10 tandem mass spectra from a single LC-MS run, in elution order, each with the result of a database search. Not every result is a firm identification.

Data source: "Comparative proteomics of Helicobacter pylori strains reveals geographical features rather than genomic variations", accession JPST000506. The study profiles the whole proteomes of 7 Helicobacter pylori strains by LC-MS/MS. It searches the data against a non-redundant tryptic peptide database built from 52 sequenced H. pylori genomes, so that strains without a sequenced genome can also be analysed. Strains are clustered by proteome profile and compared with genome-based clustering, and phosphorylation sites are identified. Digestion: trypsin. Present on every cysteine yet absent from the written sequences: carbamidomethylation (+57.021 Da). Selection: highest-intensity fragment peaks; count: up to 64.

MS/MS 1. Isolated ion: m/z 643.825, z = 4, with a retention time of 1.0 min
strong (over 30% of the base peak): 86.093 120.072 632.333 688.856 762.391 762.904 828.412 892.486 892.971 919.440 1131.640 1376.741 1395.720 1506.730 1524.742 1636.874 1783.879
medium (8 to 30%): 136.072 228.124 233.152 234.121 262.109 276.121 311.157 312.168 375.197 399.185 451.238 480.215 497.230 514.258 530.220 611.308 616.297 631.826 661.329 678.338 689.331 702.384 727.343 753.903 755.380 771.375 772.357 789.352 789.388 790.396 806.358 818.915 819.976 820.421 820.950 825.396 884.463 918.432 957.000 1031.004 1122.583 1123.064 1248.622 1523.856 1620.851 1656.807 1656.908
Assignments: y10 (1131.640); y12 (1376.741); y12^2+ (688.856); y13^2+ (762.391); y14 (1636.874); y15^2+ (892.486); y19^2+ (1122.583); y21^3+ (820.421); b5 (514.258); b6 (661.329); b7 (789.388); b5-NH3 (497.230); b7-H2O (771.375); b7-NH3 (772.357); b8-H2O (918.432); b8-NH3 (919.440)
Top candidate: INTANFQFLFNMGVRMNLARSK, probability 0.70; alternatively INTANFQFLFNMGVRM(ox)NLARAK, probability 0.20
Another sequence also explains some of the peaks.

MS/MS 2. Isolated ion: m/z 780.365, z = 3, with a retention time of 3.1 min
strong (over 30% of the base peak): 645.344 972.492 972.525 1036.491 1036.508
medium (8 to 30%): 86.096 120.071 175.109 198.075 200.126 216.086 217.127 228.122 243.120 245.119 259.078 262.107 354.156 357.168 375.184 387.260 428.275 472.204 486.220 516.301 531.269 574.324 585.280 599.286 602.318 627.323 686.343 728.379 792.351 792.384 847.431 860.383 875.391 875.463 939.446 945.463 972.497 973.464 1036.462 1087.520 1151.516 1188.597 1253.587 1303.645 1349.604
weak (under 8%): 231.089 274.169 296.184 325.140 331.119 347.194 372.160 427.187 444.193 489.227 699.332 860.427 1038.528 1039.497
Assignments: y4 (516.301); y5 (645.344); y6 (792.384); y7 (939.446); y8 (1036.508); y9 (1151.516); b6 (602.318); b8 (860.427); b10 (1087.520); b11 (1188.597); y11-NH3 (1349.604); y14-H2O^2+ (860.383); L/I immonium (86.096)
Top candidate: AGVFNIEELNTDPFM(ox)EELVR, probability 0.90
Cleavages seen: 9 of 19

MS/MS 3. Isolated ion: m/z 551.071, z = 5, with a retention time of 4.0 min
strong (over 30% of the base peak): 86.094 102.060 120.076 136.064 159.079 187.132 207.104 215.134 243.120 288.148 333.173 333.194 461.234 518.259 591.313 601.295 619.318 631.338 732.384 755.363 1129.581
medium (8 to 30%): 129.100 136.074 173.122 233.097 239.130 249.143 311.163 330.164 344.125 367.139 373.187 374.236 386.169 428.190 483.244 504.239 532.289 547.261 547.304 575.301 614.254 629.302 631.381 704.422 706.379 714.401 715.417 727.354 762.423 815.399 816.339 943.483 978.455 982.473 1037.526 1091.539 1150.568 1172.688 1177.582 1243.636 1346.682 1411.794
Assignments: y2 (333.194); y5 (532.289); y12 (1346.682); y13^2+ (755.363); b5 (619.318); b9 (1129.581); y7-NH3^2+ (373.187); b2-NH3^2+ (120.076); b6-H2O (714.401); b8-NH3^2+ (483.244); b17-NH3^2+ (1037.526); int DTL (330.164); L/I immonium (86.094); Y immonium (136.074)
Top candidate: VRFDTLYSFIYSPRPFTEAGAWK, probability 0.90
Cleavages seen: 6 of 22
Source protein: tRNA-2-methylthio-N(6)-dimethylallyladenosine synthase (miaB, P56131)

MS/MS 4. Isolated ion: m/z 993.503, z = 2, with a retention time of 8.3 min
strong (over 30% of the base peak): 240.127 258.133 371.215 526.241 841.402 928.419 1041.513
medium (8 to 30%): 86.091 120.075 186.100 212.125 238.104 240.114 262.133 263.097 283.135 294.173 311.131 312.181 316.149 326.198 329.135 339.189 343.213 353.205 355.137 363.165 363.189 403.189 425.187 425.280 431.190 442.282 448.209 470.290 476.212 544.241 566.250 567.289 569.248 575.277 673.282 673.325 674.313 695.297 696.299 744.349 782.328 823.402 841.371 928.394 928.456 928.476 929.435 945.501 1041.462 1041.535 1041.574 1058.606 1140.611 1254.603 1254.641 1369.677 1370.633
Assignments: y3 (363.189); y4 (526.241); y5 (673.325); y6 (744.349); y7 (841.402); y8 (928.456); y9 (1041.535); y10 (1140.611); y11 (1254.641); y12 (1369.677); b5 (470.290); b9 (945.501); b10 (1058.606); y7-H2O (823.402); b9-NH3 (928.476); b10-NH3 (1041.574); int VFDN (476.212)
Top candidate: GSLLVFDNVISPAFYTDK, probability 0.99
Cleavages seen: 11 of 17

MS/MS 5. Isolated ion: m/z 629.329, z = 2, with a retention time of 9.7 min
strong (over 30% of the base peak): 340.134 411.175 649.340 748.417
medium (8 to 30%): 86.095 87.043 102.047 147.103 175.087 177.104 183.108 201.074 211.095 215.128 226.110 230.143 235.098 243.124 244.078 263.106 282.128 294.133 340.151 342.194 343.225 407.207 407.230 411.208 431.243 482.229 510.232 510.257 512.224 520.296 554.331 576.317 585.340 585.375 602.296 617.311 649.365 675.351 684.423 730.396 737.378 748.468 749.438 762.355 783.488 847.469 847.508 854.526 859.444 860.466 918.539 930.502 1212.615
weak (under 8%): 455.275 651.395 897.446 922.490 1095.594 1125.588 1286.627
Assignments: y3 (407.230); y5 (649.365); y6 (748.417); y7 (847.508); y8 (918.539); b3 (340.151); b5 (510.257); L/I immonium (86.095)
Top candidate: (pyro)-QVEAVVEILM(ox)K, probability 0.99
Cleavages seen: 5 of 10
Source protein: Aconitate hydratase B (acnB, Q9ZL64)

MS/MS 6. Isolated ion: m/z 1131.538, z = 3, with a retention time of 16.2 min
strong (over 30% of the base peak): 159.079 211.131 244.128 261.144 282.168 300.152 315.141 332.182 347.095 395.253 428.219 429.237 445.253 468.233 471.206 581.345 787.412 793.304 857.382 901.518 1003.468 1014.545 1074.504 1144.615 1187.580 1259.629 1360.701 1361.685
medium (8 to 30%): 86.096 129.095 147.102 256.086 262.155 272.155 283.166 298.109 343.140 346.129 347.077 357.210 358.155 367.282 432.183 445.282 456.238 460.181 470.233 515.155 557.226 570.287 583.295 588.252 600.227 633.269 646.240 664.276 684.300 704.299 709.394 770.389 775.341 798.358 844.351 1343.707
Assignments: y4 (445.282); y7 (787.412); y9 (1014.545); y11 (1259.629); y12 (1360.701); b3 (300.152); b4 (460.181); b6 (646.240); b7 (793.304); b9 (1003.468); b10 (1074.504); b11 (1187.580); y2-NH3 (244.128); y7-NH3 (770.389); a2 (159.079); a3 (272.155); int LNEV (456.238); int PLAIWQ (709.394); L/I immonium (86.096)
Top candidate: GELCGEFPLAIWQTGSGTQTNMNLNEVIANK, probability 0.90
Cleavages seen: 12 of 30
Source protein: Fumarate hydratase class II (fumC, O25883)

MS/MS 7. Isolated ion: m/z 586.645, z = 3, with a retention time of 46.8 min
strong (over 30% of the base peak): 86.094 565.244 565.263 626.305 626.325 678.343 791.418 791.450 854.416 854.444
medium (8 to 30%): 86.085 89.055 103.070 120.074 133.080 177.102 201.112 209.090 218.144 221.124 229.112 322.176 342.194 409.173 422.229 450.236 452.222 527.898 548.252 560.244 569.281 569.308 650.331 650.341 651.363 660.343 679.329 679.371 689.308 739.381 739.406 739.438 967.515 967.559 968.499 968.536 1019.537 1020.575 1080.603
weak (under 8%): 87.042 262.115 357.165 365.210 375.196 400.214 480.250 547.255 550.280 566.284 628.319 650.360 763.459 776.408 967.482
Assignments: y3 (365.210); y4 (422.229); y5 (569.308); y6 (626.325); y7 (739.406); y8 (854.444); y9 (967.515); y10 (1080.603); b4 (450.236); b5 (565.263); b6 (678.343); b7 (791.450); b9 (1019.537); b5-H2O (547.255); b5-NH3 (548.252); b6-H2O (660.343); a6 (650.360); int GFG (262.115); L/I immonium (86.094)
Top candidate: HALQDIILDIGFGFAK, probability 0.90
Cleavages seen: 10 of 15
Source protein: dihydropteroate synthase (folP, A0AAE7P5U1)

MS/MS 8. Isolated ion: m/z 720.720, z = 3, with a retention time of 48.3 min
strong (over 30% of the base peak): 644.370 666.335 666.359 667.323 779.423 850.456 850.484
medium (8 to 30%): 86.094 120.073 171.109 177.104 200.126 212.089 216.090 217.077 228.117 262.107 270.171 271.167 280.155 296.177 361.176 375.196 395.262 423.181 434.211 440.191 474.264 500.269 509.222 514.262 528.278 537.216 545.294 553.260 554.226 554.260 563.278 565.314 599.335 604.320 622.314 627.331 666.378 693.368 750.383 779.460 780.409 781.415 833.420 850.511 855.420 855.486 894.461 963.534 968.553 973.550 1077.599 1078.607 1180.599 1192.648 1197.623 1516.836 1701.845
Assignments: y4 (565.314); y5 (666.359); y7 (850.484); y9 (1077.599); y13 (1516.836); b6 (644.370); b11 (1197.623); y13-NH3^2+ (750.383); b5-NH3 (514.262); b11-NH3 (1180.599); int PDLNN (554.260); L/I immonium (86.094)
Top candidate: VAVFNLPDLNNLAITNYIR, probability 0.85
Cleavages seen: 6 of 18

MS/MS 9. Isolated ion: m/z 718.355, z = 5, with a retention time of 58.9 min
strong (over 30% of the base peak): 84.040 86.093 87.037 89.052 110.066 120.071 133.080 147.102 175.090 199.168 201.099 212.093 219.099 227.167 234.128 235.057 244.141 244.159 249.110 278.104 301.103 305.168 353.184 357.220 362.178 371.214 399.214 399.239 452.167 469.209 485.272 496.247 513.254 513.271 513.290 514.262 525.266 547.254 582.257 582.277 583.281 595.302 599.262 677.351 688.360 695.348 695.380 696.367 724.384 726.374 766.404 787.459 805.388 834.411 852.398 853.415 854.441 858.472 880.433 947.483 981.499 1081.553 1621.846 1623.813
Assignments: y5 (525.266); y6 (582.277); y7 (695.380); y8 (766.404); y11 (1081.553); b7 (726.374); y7-H2O (677.351); b5-H2O (514.262); L/I immonium (86.093)
Top candidate: IISMSPPSSGGTHLIQILNVM(ox)ENADLSALGYGASK, probability 0.45; alternatively IISM(ox)SPPSSGGTHLIQILNVMENADLSALGYGASK, probability 0.15
Same sequence; the site is what is uncertain.

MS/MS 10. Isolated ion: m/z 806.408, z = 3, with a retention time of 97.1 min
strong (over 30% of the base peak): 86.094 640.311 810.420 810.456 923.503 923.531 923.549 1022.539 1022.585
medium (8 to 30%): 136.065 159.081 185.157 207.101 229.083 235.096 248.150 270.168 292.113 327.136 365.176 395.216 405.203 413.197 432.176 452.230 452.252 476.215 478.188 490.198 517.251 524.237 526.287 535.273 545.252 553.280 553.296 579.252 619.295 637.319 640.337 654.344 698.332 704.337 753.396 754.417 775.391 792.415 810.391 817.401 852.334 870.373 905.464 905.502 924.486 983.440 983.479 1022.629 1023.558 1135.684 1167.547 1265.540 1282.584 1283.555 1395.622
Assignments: y4 (452.252); y5 (553.296); y6 (640.337); y8 (810.420); y9 (923.531); y10 (1022.585); y11 (1135.684); b5 (579.252); b8 (870.373); b9 (983.479); b12 (1282.584); y8-H2O (792.415); y9-H2O (905.502); b12-NH3 (1265.540); L/I immonium (86.094)
Top candidate: AYWGTYGALANNIVIGLSTGFTK, probability 0.90
Cleavages seen: 10 of 22
Source protein: Large ribosomal subunit protein uL6 (rplF, A0ABD7CDJ1)